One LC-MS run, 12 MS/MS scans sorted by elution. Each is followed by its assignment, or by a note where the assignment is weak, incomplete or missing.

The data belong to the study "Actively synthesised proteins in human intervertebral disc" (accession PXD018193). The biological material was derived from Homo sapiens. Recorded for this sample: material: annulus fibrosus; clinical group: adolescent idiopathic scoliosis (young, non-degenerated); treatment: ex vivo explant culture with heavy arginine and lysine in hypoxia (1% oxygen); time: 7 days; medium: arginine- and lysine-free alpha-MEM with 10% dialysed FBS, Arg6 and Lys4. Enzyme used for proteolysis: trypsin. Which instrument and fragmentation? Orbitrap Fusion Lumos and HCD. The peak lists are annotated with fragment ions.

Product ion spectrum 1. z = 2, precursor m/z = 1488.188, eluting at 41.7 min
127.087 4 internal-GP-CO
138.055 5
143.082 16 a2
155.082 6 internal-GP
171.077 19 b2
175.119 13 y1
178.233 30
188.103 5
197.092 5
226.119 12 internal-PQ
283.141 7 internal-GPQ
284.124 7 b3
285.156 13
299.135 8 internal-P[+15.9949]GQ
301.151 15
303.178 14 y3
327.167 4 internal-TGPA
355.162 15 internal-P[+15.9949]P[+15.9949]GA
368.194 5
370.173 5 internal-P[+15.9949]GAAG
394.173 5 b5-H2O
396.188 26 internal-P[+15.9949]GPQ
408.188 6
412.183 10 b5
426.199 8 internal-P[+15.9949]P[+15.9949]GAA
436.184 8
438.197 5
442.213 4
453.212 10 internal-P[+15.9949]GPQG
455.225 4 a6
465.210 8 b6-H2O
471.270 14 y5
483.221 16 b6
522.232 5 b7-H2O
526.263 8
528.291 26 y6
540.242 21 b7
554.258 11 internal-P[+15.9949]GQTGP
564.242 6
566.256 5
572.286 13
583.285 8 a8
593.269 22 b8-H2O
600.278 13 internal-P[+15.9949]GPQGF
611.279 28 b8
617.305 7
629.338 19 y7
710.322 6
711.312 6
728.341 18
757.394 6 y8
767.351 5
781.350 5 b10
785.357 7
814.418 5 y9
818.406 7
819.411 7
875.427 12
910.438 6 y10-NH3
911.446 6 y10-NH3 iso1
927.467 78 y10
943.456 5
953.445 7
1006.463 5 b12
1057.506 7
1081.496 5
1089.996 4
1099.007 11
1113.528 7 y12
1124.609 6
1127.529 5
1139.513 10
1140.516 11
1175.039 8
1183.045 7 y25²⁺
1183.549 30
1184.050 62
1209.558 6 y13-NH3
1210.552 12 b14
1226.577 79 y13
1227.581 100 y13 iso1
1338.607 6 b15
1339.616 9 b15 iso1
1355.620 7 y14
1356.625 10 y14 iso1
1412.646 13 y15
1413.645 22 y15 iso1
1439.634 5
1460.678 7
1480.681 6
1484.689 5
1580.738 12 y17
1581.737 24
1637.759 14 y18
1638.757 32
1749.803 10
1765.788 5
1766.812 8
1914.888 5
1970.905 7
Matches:
1. GP[+15.9949]P[+15.9949]GAAGAP[+15.9949]GPQGFQGPAGEP[+15.9949]GEP[+15.9949]GQTGPAGAR, fair

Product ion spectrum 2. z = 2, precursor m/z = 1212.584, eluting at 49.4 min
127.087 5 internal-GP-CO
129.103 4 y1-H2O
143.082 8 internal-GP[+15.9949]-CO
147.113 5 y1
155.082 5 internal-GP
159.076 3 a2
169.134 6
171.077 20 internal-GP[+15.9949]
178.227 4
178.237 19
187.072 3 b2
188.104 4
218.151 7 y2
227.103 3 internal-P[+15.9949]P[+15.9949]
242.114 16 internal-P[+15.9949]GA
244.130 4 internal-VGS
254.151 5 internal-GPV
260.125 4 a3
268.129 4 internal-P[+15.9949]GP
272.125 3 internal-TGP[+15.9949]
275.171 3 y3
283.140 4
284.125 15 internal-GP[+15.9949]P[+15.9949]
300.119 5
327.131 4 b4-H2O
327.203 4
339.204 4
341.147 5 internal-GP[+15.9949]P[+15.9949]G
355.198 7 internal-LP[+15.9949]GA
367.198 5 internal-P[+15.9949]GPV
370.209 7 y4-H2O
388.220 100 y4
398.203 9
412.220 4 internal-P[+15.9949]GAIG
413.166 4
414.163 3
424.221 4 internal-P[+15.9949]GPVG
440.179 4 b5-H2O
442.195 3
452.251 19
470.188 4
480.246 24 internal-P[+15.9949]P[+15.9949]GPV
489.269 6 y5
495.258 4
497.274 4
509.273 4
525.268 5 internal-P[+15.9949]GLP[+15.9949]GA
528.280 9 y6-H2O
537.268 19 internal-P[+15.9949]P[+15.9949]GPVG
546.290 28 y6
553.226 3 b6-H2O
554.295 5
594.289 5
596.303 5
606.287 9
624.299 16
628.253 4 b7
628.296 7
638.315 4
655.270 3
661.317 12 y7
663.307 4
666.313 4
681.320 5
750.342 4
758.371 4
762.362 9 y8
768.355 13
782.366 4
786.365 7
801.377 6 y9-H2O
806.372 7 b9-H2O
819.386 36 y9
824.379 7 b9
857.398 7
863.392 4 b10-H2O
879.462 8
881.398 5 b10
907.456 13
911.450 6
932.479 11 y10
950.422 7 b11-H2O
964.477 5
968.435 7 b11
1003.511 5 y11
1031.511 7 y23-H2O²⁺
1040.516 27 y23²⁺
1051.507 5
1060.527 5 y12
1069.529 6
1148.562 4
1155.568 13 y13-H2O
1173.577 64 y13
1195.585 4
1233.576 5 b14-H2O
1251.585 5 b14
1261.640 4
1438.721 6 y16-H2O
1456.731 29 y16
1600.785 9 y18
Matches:
1. GETGP[+15.9949]P[+15.9949]GPVGSP[+15.9949]GLP[+15.9949]GAIGTDGTP[+15.9949]GAK, fair
2. GETGPP[+15.9949]GP[+15.9949]VGSP[+15.9949]GLP[+15.9949]GAIGTDGTP[+15.9949]GAK, speculative
The peaks do not settle the modification site.

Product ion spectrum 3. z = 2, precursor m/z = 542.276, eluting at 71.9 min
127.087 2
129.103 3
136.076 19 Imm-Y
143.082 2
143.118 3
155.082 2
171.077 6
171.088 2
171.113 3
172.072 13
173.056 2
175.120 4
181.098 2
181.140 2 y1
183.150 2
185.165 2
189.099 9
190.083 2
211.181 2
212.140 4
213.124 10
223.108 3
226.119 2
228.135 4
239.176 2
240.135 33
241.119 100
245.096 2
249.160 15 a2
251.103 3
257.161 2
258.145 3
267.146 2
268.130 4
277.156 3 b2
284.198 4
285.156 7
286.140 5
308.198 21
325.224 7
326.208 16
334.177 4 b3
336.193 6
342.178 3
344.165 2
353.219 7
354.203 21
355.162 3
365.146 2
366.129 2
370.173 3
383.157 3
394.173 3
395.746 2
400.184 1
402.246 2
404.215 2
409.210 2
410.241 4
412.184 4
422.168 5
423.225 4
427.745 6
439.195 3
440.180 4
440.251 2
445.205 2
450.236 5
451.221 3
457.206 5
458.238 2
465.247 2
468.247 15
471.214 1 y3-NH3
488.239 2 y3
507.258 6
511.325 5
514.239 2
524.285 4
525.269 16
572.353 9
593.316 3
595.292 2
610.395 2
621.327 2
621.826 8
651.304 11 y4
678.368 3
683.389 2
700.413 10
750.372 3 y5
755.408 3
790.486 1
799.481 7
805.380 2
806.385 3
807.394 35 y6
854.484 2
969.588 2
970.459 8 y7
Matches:
1. LYGVYC[+57.0215]FR[+6.0201], good
Bonds covered: 6 of 7

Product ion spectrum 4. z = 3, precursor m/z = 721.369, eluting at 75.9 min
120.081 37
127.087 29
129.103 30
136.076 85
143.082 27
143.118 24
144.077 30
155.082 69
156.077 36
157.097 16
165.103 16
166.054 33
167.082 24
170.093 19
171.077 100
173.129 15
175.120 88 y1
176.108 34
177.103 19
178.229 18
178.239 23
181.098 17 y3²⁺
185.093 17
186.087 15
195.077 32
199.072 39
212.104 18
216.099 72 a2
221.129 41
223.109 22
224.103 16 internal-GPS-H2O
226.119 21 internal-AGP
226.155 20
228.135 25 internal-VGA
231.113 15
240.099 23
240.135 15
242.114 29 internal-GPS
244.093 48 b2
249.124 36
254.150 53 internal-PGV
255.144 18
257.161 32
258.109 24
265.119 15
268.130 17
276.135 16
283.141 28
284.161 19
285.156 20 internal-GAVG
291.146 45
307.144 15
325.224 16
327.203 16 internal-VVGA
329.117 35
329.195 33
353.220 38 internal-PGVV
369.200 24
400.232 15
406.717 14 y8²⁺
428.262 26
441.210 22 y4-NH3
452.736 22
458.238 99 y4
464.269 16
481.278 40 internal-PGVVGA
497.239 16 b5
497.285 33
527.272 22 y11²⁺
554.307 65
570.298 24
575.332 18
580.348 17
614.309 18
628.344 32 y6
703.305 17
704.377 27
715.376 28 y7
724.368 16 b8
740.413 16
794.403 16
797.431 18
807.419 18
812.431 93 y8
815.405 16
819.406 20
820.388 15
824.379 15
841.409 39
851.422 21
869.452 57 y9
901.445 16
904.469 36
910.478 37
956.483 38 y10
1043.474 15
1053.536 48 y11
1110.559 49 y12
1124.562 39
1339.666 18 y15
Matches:
1. [+57.0215]-GEPGVVGAVGTAGPSGPSGLPGER, tentative
2. GE[+57.0215]PGVVGAVGTAGPSGPSGLPGER, speculative
The peaks do not settle the modification site.

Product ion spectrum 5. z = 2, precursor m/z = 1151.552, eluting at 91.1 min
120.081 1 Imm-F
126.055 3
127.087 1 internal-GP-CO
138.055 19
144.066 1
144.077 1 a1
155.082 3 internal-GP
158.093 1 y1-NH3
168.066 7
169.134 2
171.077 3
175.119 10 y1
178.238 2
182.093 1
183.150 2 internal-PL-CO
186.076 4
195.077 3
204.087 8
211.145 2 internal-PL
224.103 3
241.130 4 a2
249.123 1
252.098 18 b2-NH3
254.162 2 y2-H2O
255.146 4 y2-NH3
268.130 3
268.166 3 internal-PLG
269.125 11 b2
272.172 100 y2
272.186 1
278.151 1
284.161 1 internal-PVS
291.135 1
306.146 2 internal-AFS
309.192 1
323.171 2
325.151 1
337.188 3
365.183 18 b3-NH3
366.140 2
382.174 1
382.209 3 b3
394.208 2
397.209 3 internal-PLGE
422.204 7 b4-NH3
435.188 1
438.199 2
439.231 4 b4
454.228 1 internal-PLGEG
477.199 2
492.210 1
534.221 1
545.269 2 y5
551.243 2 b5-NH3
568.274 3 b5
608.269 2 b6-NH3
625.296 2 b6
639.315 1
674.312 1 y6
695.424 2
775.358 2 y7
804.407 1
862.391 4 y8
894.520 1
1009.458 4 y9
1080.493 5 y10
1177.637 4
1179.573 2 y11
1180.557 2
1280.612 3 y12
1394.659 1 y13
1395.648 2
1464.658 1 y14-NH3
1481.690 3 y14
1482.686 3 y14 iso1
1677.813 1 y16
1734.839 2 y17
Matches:
1. [+57.0215]-NPLGEGPVSNTVAFSTESADPR, tentative

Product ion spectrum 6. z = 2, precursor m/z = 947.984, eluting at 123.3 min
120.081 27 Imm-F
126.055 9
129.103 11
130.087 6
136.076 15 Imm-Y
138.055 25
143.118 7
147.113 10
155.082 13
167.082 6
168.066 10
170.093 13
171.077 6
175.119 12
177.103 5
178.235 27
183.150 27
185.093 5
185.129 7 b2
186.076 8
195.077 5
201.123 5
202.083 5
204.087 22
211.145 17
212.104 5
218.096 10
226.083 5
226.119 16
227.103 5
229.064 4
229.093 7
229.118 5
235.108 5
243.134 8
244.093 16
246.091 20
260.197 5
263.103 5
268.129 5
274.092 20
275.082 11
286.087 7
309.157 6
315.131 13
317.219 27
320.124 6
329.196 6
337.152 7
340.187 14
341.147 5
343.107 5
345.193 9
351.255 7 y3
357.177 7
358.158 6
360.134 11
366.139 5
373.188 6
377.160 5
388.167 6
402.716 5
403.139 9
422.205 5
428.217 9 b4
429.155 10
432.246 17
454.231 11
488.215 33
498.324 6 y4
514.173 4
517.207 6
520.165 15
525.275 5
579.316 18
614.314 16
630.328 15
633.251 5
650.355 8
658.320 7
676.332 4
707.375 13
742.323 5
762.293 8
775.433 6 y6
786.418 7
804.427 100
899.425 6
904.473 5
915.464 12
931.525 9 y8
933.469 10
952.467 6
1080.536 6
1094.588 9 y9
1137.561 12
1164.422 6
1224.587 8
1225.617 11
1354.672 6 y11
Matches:
1. IAQDLEMYGVNYFSIK[+4.0251], good
Bonds covered: 8 of 15

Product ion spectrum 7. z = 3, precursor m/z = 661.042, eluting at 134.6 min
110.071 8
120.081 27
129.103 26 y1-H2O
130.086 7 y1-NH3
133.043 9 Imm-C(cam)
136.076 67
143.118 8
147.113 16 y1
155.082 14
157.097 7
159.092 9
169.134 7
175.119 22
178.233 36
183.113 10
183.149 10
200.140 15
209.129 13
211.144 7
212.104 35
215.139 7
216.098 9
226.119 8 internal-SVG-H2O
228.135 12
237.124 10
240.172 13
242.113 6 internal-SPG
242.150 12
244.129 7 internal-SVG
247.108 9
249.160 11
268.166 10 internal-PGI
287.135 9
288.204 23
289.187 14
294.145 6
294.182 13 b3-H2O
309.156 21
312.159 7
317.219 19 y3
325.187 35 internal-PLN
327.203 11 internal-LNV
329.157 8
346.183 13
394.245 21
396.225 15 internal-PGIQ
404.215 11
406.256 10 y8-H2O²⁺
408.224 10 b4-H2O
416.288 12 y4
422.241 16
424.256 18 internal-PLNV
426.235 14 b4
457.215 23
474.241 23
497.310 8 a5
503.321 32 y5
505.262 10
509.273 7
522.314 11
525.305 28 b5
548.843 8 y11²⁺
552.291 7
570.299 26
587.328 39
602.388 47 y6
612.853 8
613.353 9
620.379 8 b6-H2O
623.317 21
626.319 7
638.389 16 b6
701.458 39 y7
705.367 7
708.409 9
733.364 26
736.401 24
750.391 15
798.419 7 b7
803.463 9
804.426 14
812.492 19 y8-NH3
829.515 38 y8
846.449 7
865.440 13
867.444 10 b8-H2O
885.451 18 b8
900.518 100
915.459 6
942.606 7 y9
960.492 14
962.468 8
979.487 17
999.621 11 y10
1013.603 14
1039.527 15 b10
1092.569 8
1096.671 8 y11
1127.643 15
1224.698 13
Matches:
1. TPLNVLC[+57.0215]SPGIQVVSVGIK, firm
Bonds covered: 14 of 18

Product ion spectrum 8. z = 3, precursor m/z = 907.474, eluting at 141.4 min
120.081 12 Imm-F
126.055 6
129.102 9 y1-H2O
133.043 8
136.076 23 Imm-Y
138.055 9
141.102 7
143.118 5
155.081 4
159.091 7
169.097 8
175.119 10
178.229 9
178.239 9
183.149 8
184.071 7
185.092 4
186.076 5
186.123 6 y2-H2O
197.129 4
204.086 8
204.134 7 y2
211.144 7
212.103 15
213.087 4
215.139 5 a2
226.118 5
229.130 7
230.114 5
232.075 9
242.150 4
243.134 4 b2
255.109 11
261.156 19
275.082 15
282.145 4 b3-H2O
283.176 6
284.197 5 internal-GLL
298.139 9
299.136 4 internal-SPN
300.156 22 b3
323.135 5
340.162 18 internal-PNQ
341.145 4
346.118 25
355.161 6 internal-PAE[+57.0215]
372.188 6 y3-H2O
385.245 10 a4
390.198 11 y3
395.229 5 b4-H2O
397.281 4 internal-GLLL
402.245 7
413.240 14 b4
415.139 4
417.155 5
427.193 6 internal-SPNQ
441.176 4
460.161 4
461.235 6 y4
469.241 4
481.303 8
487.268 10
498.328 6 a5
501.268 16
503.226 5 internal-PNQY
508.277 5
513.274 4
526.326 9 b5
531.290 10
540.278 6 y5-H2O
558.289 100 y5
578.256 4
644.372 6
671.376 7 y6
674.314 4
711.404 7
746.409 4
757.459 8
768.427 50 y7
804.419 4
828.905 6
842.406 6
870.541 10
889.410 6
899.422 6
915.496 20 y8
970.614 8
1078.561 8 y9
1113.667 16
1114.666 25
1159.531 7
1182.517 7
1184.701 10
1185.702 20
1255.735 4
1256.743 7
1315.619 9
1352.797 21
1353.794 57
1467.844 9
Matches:
1. LEGLLLGYGSNVSPNQYFPLPAE[+57.0215]GK, tentative
2. LEGLLLGYGSNVSPNQYFPLPAEGK[+57.0215], speculative
The peaks do not settle the modification site.

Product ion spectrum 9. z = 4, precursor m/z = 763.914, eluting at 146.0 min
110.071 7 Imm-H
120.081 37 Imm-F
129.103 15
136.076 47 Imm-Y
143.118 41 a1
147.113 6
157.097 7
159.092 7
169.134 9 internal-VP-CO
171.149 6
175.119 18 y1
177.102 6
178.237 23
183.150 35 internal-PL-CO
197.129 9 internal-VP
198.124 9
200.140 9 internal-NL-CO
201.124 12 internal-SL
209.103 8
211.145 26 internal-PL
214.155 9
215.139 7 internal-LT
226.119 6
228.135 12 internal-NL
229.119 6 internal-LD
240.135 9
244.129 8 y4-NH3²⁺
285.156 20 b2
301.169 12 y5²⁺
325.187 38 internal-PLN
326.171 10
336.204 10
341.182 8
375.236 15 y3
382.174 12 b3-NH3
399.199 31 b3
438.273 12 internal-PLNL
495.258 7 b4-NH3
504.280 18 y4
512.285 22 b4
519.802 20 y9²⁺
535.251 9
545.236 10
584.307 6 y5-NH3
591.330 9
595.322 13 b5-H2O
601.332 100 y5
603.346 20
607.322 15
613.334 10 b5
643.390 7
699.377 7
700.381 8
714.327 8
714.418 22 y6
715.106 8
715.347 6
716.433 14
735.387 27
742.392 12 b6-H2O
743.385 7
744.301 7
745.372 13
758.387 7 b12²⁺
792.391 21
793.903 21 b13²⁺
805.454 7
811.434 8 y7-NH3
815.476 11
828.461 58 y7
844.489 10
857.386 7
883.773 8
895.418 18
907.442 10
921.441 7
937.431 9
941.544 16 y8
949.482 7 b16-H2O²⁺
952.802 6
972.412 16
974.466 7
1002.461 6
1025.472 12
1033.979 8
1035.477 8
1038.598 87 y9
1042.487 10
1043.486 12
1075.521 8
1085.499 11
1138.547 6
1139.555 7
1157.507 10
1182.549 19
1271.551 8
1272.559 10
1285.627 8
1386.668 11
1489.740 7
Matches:
1. [+57.0215]-LNNLTFLYLDHNALESVPLNLPESLR, fair

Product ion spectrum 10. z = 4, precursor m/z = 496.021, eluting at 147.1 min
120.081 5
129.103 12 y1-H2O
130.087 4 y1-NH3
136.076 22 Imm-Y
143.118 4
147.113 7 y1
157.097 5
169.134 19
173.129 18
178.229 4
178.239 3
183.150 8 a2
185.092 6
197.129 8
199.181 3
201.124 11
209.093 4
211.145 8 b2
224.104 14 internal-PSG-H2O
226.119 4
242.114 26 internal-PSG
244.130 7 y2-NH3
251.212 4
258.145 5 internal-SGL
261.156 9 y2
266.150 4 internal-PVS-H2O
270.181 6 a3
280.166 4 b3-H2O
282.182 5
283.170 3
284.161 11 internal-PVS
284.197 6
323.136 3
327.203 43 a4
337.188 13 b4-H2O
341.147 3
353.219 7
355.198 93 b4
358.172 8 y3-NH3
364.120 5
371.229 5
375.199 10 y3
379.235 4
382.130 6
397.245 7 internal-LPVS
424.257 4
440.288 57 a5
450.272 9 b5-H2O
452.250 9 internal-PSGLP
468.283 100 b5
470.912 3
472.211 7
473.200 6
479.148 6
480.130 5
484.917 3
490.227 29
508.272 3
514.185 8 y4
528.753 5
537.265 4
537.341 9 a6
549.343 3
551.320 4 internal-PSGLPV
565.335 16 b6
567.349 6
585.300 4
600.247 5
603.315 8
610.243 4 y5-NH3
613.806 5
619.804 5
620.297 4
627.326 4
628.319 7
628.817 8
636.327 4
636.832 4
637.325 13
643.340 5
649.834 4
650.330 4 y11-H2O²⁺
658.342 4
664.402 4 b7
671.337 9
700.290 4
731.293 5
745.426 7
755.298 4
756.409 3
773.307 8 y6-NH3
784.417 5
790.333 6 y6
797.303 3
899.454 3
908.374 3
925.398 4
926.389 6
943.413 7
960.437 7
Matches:
1. LPSGLPVSLLTLYLDNNK and an aluminium ion in place of three protons (+23.958 Da), position not fixed by the fragments, good

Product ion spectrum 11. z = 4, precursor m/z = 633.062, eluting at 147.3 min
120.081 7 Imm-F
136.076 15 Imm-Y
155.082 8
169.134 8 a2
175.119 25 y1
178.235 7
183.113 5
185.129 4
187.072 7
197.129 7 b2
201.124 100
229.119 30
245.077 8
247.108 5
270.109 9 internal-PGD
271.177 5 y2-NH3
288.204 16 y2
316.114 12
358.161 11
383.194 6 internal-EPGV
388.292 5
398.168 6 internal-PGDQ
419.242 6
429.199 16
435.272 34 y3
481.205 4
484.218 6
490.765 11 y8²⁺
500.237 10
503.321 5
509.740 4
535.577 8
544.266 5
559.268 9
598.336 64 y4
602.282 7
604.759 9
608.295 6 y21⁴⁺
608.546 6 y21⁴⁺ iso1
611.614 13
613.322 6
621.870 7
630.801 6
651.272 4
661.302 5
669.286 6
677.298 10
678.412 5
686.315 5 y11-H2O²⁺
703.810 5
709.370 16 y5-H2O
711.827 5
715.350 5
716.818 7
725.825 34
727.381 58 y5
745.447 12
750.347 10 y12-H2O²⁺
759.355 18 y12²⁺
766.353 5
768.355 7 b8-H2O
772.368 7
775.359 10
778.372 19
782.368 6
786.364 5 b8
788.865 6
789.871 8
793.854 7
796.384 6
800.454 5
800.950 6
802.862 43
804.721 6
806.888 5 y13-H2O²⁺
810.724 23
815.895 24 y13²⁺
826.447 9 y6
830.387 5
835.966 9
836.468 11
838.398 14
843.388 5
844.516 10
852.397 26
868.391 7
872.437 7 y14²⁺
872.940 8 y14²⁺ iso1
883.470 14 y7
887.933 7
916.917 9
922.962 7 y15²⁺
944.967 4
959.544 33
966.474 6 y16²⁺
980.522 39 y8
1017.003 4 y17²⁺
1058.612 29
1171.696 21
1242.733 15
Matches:
1. VPGDQTSTIIQELEPGVEYFIR with a calcium ion in place of two protons (+37.947 Da) (unlocalised), good

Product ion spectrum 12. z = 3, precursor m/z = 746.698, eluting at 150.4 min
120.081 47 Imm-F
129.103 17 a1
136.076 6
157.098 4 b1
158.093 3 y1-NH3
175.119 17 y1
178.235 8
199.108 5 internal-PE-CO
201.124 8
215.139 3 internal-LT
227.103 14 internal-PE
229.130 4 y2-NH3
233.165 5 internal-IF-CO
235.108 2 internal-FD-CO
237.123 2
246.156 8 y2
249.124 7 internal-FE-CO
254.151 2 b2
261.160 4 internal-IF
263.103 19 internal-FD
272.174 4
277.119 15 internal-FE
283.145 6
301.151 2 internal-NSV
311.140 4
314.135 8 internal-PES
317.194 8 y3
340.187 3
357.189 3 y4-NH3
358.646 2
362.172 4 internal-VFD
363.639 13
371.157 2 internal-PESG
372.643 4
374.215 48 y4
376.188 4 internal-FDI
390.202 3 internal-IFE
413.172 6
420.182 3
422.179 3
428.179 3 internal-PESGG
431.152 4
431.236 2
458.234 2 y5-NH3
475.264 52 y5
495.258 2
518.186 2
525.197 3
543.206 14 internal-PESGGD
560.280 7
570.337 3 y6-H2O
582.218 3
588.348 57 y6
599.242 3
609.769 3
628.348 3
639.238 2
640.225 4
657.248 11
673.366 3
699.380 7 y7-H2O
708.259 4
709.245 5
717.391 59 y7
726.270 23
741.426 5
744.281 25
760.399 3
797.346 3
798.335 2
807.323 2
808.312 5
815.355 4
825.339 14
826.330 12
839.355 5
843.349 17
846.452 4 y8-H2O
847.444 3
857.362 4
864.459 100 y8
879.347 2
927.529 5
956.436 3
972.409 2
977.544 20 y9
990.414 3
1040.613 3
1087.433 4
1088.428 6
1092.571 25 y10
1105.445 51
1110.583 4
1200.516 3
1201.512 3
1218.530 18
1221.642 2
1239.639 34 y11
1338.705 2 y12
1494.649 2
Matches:
1. [+43.0058]-IPESGGDNSVFDIFELTGAAR, good
Bonds covered: 14 of 20